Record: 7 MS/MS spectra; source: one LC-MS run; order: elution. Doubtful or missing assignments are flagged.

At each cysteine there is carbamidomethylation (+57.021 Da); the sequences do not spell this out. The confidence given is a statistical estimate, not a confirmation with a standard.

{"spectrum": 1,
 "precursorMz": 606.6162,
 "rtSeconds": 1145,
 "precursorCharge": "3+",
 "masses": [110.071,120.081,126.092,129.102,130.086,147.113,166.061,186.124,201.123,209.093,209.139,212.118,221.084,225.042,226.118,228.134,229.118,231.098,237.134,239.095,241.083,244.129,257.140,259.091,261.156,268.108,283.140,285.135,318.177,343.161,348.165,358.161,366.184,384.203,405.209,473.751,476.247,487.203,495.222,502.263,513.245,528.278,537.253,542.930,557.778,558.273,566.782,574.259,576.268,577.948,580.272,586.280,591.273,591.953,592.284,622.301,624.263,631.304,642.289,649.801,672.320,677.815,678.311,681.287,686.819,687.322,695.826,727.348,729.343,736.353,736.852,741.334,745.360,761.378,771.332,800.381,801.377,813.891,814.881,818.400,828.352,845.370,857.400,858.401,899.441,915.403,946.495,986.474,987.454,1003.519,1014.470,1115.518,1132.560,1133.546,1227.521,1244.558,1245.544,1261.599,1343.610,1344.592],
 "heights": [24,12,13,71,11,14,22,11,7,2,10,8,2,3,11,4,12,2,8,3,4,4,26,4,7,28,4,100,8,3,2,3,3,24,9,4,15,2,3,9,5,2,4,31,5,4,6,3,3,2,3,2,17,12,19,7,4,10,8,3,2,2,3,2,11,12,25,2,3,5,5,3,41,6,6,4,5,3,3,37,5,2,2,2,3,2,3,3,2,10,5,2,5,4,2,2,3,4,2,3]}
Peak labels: 147.113 is y1 +K | 261.156 is y2 +N | 318.177 is y3 +G | 405.209 is y4 +S | 476.247 is y5 +A | 591.273 is y6 +D | 285.135 is b2 +FH | 384.203 is b3 +V | 513.245 is b4 +E | 642.289 is b5 +E | 771.332 is b6 +E | 828.352 is b7 +G | 129.102 is y1-H2O | 130.086 is y1-NH3 | 244.129 is y2-NH3 | 845.370 is y8-NH3 | 257.140 is a2 | 358.161 is VEE internal | 487.203 is VEEE internal | 495.222 is HVEE internal | 110.071 is imm H | 120.081 is imm F
Best match: FHVEEEGKGK(mal)DASGNK
Certainty: 90%
Other candidates: FHVEEEGK(mal)GKDASGNK (5%)
Molecular formula: C76H116N22O30
Backbone bonds with an ion: 12 of 15
Precursor neutral mass: 1816.827 Da

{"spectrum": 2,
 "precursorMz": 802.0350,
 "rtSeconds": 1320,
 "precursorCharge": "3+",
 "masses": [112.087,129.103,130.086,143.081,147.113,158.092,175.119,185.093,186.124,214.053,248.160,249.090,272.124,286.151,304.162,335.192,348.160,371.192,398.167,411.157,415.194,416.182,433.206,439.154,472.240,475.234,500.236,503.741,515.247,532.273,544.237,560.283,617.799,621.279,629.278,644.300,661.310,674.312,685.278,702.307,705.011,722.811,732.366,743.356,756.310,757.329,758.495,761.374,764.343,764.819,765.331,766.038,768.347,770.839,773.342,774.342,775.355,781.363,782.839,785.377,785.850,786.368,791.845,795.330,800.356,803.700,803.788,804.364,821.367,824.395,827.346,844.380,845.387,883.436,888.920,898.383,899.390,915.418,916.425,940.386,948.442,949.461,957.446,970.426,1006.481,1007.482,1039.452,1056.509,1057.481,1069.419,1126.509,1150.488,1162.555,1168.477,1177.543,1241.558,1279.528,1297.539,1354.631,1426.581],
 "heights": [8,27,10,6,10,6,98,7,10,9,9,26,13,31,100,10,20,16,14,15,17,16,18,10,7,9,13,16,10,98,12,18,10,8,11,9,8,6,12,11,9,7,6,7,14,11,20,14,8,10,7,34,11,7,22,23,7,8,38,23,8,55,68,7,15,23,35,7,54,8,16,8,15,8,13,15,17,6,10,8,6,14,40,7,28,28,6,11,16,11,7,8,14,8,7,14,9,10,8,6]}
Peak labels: 147.113 is y1 +K | 248.160 is y2 +T | 335.192 is y3 +S | 764.343 is y7 | 821.367 is y8 +G | 949.461 is y9 +K | 475.234 is y9 2+ | 1006.481 is y10 +G | 503.741 is y10 2+ | 560.283 is y11 2+ +L | 617.799 is y12 2+ +D | 249.090 is b2 +TM(ox) | 348.160 is b3 +V | 129.103 is y1-H2O | 130.086 is y1-NH3 | 970.426 is y17-H2O 2+ | 185.093 is b2-CH4SO | 1007.482 is y10 isotope
Best match: TM(ox)VVHEK(mal)QDDLGKGGNEESTK
Certainty: 90%
Other candidates: none
Molecular formula: C97H158N28O41S
Backbone bonds with an ion: 11 of 20
Precursor neutral mass: 2403.083 Da

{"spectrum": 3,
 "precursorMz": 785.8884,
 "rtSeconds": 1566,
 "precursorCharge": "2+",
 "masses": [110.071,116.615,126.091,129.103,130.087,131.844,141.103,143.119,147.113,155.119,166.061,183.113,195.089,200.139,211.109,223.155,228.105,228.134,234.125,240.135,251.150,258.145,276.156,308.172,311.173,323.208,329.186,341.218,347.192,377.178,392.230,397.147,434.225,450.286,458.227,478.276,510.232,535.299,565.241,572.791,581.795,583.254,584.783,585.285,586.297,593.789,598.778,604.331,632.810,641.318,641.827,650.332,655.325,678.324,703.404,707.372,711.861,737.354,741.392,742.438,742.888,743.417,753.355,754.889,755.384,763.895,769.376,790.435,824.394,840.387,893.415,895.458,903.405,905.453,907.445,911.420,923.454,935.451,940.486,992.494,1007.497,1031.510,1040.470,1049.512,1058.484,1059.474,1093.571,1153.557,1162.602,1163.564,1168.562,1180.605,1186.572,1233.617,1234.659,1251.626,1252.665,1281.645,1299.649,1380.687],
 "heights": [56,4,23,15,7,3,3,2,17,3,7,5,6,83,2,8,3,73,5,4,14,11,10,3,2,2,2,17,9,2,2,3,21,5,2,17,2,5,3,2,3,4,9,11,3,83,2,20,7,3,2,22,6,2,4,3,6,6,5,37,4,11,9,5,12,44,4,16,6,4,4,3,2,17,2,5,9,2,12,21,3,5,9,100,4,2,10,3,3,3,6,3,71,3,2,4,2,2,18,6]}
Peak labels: 147.113 is y1 +K | 276.156 is y2 +E | 347.192 is y3 +A | 434.225 is y4 +S | 228.134 is b2 +NI | 341.218 is b3 +I | 478.276 is b4 +H | 535.299 is b5 +G | 737.354 is b7 +SD | 824.394 is b8 +S | 923.454 is b9 +V | 129.103 is y1-H2O | 130.087 is y1-NH3 | 258.145 is y2-H2O | 329.186 is y3-H2O | 510.232 is y9-NH3 2+ | 211.109 is b2-NH3 | 323.208 is b3-H2O | 905.453 is b9-H2O | 200.139 is a2 | 450.286 is a4 | 895.458 is a9 | 308.172 is IHG internal | 397.147 is HGSD internal | 110.071 is imm H
Best match: NIIHGSDSVK(mal)SAEK
Certainty: 99%
Other candidates: none
Molecular formula: C65H107N19O26
Backbone bonds with an ion: 11 of 13
Precursor neutral mass: 1569.762 Da

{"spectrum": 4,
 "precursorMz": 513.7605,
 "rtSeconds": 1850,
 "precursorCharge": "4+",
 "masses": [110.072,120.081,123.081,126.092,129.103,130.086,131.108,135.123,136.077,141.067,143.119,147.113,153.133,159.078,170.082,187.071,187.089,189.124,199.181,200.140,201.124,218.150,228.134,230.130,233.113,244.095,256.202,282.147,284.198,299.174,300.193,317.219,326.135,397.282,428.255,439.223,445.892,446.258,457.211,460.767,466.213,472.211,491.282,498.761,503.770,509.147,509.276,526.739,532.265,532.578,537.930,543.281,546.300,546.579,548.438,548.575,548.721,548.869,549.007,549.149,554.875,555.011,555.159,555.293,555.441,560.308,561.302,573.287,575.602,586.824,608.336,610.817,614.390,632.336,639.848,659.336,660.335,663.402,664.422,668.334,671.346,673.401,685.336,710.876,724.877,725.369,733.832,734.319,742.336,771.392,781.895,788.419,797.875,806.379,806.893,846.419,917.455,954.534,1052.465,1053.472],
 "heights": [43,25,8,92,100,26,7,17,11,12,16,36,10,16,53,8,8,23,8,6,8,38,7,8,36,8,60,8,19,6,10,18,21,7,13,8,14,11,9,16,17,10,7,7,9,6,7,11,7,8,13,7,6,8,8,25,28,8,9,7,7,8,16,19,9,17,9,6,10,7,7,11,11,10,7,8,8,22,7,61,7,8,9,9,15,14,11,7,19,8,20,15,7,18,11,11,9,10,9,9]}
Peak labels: 147.113 is y1 +K | 218.150 is y2 +A | 317.219 is y3 +V | 446.258 is y4 +E | 560.308 is y5 +N | 673.401 is y6 +L | 788.419 is y7 +D | 917.455 is y8 +E | 742.336 is y13 2+ | 806.379 is y14 2+ +K | 537.930 is y14 3+ | 129.103 is y1-H2O | 130.086 is y1-NH3 | 200.140 is y2-H2O | 201.124 is y2-NH3 | 428.255 is y4-H2O | 543.281 is y5-NH3 | 771.392 is y7-NH3 | 733.832 is y13-NH3 2+ | 797.875 is y14-NH3 2+ | 300.193 is a2 | 110.072 is imm H
Best match: K(mal)IIKDGEQHEDLNEVAK
Certainty: 80%
Other candidates: KIIK(mal)DGEQHEDLNEVAK (20%)
Precursor neutral mass: 2051.013 Da

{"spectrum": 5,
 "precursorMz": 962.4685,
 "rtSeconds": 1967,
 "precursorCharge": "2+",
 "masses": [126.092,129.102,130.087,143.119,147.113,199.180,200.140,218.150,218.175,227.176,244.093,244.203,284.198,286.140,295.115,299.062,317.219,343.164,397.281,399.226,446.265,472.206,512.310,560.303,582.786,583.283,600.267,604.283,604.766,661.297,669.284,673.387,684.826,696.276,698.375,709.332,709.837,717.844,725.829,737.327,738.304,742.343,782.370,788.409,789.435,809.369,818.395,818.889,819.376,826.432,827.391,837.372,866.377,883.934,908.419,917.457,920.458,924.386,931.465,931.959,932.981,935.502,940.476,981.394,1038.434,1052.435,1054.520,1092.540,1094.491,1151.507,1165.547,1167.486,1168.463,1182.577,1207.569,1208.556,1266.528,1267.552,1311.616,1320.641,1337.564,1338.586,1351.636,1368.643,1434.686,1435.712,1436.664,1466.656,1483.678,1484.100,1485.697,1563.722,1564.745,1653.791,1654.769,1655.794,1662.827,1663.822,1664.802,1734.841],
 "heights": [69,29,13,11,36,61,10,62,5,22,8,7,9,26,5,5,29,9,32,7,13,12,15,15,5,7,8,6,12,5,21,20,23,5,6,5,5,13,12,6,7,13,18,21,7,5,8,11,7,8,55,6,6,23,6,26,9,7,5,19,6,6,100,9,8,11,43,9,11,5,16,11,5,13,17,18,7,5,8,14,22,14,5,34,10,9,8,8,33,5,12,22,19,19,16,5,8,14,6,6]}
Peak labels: 147.113 is y1 +K | 218.150 is y2 +A | 317.219 is y3 +V | 446.265 is y4 +E | 560.303 is y5 +N | 673.387 is y6 +L | 788.409 is y7 +D | 917.457 is y8 +E | 1054.520 is y9 +H | 1182.577 is y10 +Q | 1311.616 is y11 +E | 1368.643 is y12 +G | 684.826 is y12 2+ | 1483.678 is y13 +D | 742.343 is y13 2+ | 227.176 is b2 +II | 129.102 is y1-H2O | 130.087 is y1-NH3 | 200.140 is y2-H2O | 1165.547 is y10-NH3 | 582.786 is y10-H2O 2+ | 583.283 is y10-NH3 2+ | 1466.656 is y13-NH3 | 199.180 is a2 | 343.164 is DLN internal | 472.206 is EDLN internal
Best match: IIK(mal)DGEQHEDLNEVAK
Certainty: 99%
Other candidates: none
Molecular formula: C81H130N22O32
Backbone bonds with an ion: 14 of 15
Precursor neutral mass: 1922.922 Da

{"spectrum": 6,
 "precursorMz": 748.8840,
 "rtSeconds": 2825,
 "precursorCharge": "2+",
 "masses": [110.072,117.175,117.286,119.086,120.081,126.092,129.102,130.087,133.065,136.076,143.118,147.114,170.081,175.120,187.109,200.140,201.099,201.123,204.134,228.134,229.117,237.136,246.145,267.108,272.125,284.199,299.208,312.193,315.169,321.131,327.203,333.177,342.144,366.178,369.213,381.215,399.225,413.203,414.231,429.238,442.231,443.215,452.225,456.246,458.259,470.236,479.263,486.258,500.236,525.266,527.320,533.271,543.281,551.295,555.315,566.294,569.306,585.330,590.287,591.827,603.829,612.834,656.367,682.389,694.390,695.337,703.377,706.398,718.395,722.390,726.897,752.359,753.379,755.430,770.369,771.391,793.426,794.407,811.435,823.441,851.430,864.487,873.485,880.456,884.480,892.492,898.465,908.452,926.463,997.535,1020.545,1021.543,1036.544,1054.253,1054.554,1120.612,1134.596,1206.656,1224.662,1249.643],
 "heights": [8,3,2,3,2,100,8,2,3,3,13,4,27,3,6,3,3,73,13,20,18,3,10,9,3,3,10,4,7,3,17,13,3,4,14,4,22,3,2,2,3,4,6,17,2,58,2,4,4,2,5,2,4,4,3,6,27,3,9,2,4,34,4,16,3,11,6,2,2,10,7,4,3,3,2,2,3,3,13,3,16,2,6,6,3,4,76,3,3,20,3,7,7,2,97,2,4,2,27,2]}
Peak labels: 147.114 is y1 +K | 204.134 is y2 +G | 333.177 is y3 +E | 470.236 is y4 +H | 569.306 is y5 +V | 682.389 is y6 +I | 811.435 is y7 +E | 898.465 is y8 +S | 997.535 is y9 +V | 1054.554 is y10 +G | 229.117 is b2 +DI | 443.215 is b3 +K(mal) | 500.236 is b4 +G | 129.102 is y1-H2O | 130.087 is y1-NH3 | 187.109 is y2-NH3 | 315.169 is y3-H2O | 452.225 is y4-H2O | 551.295 is y5-H2O | 793.426 is y7-H2O | 794.407 is y7-NH3 | 880.456 is y8-H2O | 1036.544 is y10-H2O | 201.123 is a2 | 237.136 is VH internal | 267.108 is HE internal | 272.125 is K(mal)G internal | 366.178 is VHE internal | 429.238 is VSEI internal | 479.263 is EIVH internal | 110.072 is imm H
Best match: DIK(mal)GVSEIVHEGK
Certainty: 99%
Other candidates: none
Molecular formula: C64H105N17O24
Backbone bonds with an ion: 11 of 12
Precursor neutral mass: 1495.753 Da

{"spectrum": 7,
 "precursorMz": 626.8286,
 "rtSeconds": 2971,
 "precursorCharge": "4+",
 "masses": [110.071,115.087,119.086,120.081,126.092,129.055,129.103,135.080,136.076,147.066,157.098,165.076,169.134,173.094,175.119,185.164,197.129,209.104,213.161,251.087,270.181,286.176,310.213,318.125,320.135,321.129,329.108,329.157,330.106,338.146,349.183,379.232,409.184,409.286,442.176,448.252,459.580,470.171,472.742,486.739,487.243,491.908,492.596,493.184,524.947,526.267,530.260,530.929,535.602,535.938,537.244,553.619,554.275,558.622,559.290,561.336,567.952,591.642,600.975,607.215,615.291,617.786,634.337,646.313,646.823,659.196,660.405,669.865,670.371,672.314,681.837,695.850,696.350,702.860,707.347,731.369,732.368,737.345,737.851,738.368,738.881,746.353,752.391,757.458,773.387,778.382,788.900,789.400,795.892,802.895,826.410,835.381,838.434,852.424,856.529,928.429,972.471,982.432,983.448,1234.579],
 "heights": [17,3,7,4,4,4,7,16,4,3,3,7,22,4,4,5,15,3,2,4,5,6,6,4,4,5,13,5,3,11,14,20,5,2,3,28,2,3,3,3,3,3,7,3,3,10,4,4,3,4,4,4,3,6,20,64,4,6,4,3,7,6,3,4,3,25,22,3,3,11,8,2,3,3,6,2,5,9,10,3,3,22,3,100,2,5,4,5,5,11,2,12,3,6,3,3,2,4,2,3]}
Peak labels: 175.119 is y1 +R | 349.183 is y3 +SS | 448.252 is y4 +V | 561.336 is y5 +L | 660.405 is y6 +V | 757.458 is y7 +P | 379.232 is y7 2+ | 856.529 is y8 +V | 338.146 is b3 +AEH | 409.184 is b4 +A | 537.244 is b5 +Q | 320.135 is b3-H2O | 530.260 is b10-H2O 2+ | 173.094 is a2 | 310.213 is IVP internal | 110.071 is imm H | 120.081 is imm F
Best match: AEHAQKAGHFDK(mal)EIVPVLVSSR
Certainty: 55%
Other candidates: AEHAQK(mal)AGHFDKEIVPVLVSSR (35%)
Precursor neutral mass: 2503.285 Da

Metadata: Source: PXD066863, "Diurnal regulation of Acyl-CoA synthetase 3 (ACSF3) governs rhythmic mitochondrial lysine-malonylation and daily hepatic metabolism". organism=Mus musculus. Proteins were subjected to digestion with trypsin. Acquisition: HCD on Orbitrap Exploris 480.